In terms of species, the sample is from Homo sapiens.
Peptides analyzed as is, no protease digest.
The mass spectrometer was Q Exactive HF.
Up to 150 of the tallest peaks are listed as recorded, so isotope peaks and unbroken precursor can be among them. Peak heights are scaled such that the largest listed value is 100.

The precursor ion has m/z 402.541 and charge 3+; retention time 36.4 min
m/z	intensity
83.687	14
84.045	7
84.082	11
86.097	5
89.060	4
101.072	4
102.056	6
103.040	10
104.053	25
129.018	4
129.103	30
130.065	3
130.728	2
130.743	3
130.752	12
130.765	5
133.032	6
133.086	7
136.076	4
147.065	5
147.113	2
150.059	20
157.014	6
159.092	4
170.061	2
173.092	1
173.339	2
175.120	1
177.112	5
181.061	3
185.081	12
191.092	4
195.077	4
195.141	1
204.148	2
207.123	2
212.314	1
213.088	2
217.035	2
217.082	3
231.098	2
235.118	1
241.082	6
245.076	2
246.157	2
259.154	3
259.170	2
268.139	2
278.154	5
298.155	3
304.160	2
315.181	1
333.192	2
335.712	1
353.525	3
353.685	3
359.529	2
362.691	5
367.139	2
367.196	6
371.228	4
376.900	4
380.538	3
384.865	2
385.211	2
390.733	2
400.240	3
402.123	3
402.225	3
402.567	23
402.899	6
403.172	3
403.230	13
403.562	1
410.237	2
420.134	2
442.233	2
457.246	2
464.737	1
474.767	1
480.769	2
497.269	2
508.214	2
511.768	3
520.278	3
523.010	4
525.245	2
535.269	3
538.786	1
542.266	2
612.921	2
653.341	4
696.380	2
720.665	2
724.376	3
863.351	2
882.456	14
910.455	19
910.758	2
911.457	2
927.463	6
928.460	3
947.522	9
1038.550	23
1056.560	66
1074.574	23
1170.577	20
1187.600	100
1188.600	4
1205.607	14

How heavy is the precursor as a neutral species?
Evaluating 3 × (m/z − 1.00728) gives 1204.601 Da.

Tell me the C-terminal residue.
Methionine, M.

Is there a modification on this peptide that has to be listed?
No, nothing to report.

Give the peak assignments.
150.059 = y1 +M, 278.154 = y2 +K, 535.269 = y4 +AW, 268.139 = y4 2+, 410.237 = y6 2+ +RK, 947.522 = y7 +Q, 538.786 = y8 2+ +E, 359.529 = y8 3+, 464.737 = b7 2+, 1056.560 = b8 +K, 241.082 = b2-H2O, 525.245 = b4-H2O, 653.341 = b5-H2O, 724.376 = b6-H2O, 362.691 = b6-H2O 2+, 910.455 = b7-H2O, 1038.550 = b8-H2O, 102.056 = a1, 231.098 = a2, 1205.607 = parent, 84.045 = Imm-E-H2O, 84.082 = Imm-K-NH3, 101.072 = Imm-Q, 104.053 = Imm-M, 159.092 = Imm-W, 911.457 = b7-H2O M+1

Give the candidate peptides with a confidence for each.
- EEQRKAWKM (0.99)